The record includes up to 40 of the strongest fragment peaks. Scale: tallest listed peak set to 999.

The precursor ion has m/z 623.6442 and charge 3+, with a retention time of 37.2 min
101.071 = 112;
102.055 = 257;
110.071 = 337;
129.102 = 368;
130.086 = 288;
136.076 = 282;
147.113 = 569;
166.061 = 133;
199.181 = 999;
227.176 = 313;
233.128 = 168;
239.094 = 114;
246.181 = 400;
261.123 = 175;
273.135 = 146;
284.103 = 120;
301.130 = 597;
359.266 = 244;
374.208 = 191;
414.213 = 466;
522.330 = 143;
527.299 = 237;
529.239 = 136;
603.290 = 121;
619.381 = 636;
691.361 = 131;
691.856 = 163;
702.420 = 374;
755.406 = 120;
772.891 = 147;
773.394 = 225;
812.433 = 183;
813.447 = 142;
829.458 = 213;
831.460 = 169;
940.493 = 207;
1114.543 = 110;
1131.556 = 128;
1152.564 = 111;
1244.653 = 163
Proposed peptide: IIYHLDGQET[Phospho]PYLVK
ID confidence: 99%
PTMs: phosphorylation on T10
Elemental formula: C84H130N19O27P
Calculated mass: 1867.9121 Da
Mass error: -0.7 ppm
Matched intensity: 89%
Cleavages seen: 10 of 14
Taxon: Homo sapiens
Neutral mass: 1867.911 Da
Residues the ladder does not order: Y3-H4, L5-D6, E9-T10
Fragment ions: {"199.181": "a2", "619.381": "y5", "301.130": "internal YH", "147.113": "y1", "414.213": "internal IYH", "246.181": "y2", "702.420": "y6-H3PO4", "129.102": "y1-H2O", "110.071": "imm. H", "227.176": "b2", "130.086": "y1-NH3", "136.076": "imm. Y", "102.055": "imm. E", "359.266": "y3", "527.299": "b4", "773.394": "y13-H3PO4++ iso1", "940.493": "b8", "374.208": "internal PYL", "812.433": "b7", "261.123": "internal PY", "831.460": "y7-H3PO4", "233.128": "internal PY-CO", "691.856": "y12-H3PO4++ iso1", "1244.653": "y11-H3PO4", "772.891": "y13-H3PO4++", "273.135": "internal YH-CO", "522.330": "y4", "529.239": "internal YHLD", "691.361": "y12-H3PO4++", "755.406": "b6", "101.071": "imm. Q", "1152.564": "b10-H3PO4"}

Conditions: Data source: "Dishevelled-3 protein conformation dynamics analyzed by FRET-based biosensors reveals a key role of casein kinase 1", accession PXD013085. The analysed material came from Homo sapiens. Sample details: strain: HEK293; material: immunoprecipitated FLAG-DVL3 gel band from cells; genotype: FLAG-DVL3 overexpression; extract: TiO2 phosphopeptide enrichment; method: nanoLC-MS/MS DDA HCD, 65 min gradient. Protease: trypsin. MS/MS fragmentation: HCD.